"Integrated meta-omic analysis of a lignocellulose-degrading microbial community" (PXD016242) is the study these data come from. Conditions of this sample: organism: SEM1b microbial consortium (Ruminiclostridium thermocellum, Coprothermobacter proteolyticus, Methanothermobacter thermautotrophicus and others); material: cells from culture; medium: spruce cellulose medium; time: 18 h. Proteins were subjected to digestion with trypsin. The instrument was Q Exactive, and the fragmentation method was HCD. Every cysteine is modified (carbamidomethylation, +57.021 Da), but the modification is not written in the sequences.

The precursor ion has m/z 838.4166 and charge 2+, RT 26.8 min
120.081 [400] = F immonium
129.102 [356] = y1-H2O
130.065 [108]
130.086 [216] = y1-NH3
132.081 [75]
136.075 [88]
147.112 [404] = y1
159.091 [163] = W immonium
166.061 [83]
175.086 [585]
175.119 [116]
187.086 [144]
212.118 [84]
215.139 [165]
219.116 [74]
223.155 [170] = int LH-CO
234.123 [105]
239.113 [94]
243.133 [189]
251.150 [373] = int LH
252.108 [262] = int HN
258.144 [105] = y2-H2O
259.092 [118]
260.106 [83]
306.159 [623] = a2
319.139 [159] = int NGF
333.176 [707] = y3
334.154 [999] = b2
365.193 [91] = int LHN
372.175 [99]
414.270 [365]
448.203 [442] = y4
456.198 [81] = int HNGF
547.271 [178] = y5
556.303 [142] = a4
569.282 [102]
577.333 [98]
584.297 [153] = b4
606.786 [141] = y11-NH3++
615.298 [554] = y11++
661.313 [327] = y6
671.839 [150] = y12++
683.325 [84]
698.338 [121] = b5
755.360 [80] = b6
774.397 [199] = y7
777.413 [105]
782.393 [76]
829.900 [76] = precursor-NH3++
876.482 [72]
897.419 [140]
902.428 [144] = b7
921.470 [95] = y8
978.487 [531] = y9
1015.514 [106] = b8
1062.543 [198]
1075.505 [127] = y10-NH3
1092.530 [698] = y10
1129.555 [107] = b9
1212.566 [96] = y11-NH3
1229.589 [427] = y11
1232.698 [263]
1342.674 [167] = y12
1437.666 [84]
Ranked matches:
1. FWLHNGFINVDGEK [high, 99%]
PTMs: none
Formula: C79H110N20O21
Calculated monoisotopic mass: 1674.8154 Da
Mass error: +1.9 ppm
Matched intensity: 73%
Cleavages seen: 11 of 13
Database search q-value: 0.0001
Protein match: Cysteine--tRNA ligase (cysS, A3DH43)
Taxon: Acetivibrio thermocellus
Measured neutral mass: 1674.819 Da
Residues whose order the peaks leave open: F1-W2, G12-E13